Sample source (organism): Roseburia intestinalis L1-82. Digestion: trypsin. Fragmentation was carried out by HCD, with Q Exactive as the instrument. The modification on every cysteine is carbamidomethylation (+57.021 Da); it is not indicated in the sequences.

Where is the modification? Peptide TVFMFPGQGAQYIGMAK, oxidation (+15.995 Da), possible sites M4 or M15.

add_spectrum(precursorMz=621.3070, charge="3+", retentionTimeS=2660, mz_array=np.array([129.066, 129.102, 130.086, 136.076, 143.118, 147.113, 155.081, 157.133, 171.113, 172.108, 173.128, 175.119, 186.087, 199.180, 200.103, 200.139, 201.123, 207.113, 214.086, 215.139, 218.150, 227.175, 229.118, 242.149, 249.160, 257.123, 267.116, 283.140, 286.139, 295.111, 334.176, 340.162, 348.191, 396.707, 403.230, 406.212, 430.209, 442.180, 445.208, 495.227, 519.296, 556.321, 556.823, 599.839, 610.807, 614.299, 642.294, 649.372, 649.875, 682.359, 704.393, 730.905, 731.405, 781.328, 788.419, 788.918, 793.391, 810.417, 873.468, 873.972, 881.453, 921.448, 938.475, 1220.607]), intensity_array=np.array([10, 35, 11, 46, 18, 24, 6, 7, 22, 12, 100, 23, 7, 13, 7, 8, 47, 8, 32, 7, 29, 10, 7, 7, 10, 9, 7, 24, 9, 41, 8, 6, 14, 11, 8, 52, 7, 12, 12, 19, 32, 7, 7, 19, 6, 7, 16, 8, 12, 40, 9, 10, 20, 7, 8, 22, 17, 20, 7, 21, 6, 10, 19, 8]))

So it is M4: TVFM[+15.9949]FPGQGAQYIGMAK. A modification at M4 accounts for y4 at 406.212, y5 at 519.296 and y6 at 682.359, whereas one at M15 does not.

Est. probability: 99%
Peak identities: 129.066: GA internal, 129.102: y1-H2O, 130.086: y1-NH3, 136.076: immonium Y, 143.118: IG-CO internal, 147.113: y1, 155.081: PG internal, 171.113: IG internal, 172.108: AQ-CO internal, 173.128: a2, 186.087: GQ internal, 200.103: AQ internal, 200.139: y2-H2O, 201.123: b2, 218.150: y2, 257.123: QGA internal, 267.116: FM[+15.9949]-CO internal, 283.140: PGQ internal, 295.111: FM[+15.9949] internal, 334.176: YIG internal, 340.162: PGQG internal, 348.191: b3, 406.212: y4, 430.209: FPGQ internal, 442.180: FM[+15.9949]F internal, 495.227: b4, 519.296: y5, 610.807: y12^2, 614.299: a5, 642.294: b5, 682.359: y6, 793.391: y7-NH3, 810.417: y7, 881.453: y8, 921.448: y9-NH3, 938.475: y9, 1220.607: y12